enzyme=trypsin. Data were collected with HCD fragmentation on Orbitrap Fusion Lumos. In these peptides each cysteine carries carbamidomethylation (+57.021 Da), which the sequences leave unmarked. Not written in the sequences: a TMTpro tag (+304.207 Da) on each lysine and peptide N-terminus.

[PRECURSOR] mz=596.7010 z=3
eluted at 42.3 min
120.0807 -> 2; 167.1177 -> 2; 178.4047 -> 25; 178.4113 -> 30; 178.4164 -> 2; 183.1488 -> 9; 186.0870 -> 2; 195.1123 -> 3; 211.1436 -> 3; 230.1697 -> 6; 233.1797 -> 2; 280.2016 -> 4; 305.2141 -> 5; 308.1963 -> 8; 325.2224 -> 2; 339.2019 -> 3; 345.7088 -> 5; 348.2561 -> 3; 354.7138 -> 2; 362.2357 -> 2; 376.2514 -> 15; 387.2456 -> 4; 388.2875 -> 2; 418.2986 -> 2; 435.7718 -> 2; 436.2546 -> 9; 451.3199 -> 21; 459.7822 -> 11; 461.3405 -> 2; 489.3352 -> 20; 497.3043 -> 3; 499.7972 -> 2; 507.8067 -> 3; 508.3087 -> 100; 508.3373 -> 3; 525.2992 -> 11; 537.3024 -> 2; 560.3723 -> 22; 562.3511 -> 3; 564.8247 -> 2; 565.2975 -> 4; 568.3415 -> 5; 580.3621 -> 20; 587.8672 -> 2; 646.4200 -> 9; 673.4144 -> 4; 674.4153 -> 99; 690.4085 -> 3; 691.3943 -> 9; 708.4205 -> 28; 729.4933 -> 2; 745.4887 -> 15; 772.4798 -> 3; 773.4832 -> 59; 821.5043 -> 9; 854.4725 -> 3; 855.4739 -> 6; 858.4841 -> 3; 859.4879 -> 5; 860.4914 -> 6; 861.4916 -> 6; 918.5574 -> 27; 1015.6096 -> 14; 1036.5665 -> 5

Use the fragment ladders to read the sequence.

The precursor ion (m/z 596.7010, charge 3+) has a neutral mass of 1787.081 Da.

y series, C-terminal residue first, counted from water plus a proton (19.018):
y1 451.3199: +432.3021 = K(+304.21)
y2 580.3621: +129.0422 = E
y3 708.4205: +128.0584 = Q
y4 821.5043: +113.0838 = L/I
y5 918.5574: +97.0531 = P
y6 1015.6096: +97.0522 = P
What is left from the last y ion to MH+: 772.48 = a gap (residues unknown)

b series, N-terminal end first, starting from the mass of a proton (1.007):
b1 376.2514: +375.2441 = A with the terminal +304.21
b2 489.3352: +113.0838 = L/I
b3 560.3723: +71.0371 = A
b4 674.4153: +114.0430 = N
b5 773.4832: +99.0679 = V

Answer: the peptide is AIANVPPIQEK, with calculated mass 1787.080 Da. Note that the steps do not separate L from I.

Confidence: 99%
Fragment annotation:
167.1177: int(PP-CO)
183.1488: int(PI-CO)
186.0870: int(AN)
195.1123: int(PP)
211.1436: int(PI)
305.2141: cleaved tag
308.1963: int(PPI)
339.2019: int(PIQ)
345.7088: y3-H2O++
348.2561: a1
354.7138: y3++
376.2514: b1
436.2546: int(PPIQ)
451.3199: y1
459.7822: y5++
461.3405: a2
489.3352: b2
499.7972: y6-NH3++
508.3087: y6++
560.3723: b3
562.3511: y2-H2O
565.2975: int(PPIQE)
580.3621: y2
646.4200: a4
674.4153: b4
690.4085: y3-H2O
691.3943: y3-NH3
708.4205: y3
745.4887: a5
773.4832: b5
821.5043: y4
918.5574: y5
1015.6096: y6